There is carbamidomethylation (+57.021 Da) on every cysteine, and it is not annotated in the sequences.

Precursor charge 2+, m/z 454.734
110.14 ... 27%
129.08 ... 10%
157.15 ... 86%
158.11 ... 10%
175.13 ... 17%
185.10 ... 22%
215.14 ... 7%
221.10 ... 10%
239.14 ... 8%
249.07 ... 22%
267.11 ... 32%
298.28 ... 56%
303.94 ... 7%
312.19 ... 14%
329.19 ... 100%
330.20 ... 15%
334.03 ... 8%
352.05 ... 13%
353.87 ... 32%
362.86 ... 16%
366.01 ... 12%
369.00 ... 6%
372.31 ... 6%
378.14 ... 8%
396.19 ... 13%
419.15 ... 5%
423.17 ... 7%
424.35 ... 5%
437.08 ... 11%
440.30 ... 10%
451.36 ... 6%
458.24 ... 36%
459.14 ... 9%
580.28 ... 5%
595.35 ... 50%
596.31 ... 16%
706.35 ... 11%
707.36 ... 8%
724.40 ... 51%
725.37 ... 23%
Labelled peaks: y_1 +R = 175.13 | y_3 +PG = 329.19 | y_4 +E = 458.24 | y_5 +H = 595.35 | y_5(2+) = 298.28 | y_6 +E = 724.40 | y_6(2+) = 362.86 | y_7(2+) +I = 419.15 | b_2 +AI = 185.10 | b_4 +EH = 451.36 | b_5 +E = 580.28 | y_2-NH3 = 215.14 | y_3-NH3 = 312.19 | y_4-H2O = 440.30 | y_6-H2O(2+) = 353.87 | a_2 = 157.15 | a_4 = 423.17 | y_6-H2O or a_7 = 706.35 | imm H = 110.14 | y_4+i = 459.14 | y_5+i = 596.31 | y_6+i = 725.37
Assignment: AIEHEPGR (firm)
Modifications: none
Molecular formula: C38H61N13O13
Share of listed intensity explained: 75%
Bonds covered: 6 of 7
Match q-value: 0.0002
Protein: 60S ribosomal protein L2, putative (Tb05.28F8.80, Q57W56)
Precursor neutral mass: 907.453 Da

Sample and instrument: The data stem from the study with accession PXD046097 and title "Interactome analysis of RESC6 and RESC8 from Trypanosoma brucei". Sample species: Trypanosoma brucei. Sample conditions: strain: procyclic form 29-13; material: mitochondrial extract; extract: streptavidin pulldown of biotinylated proteins; genotype: RESC6-TurboID, RESC14 RNAi. The sample was digested using trypsin. Fragmentation: HCD; instrument: Orbitrap Fusion Lumos. Fragments were measured at unit resolution, so match them within 0.5 m/z.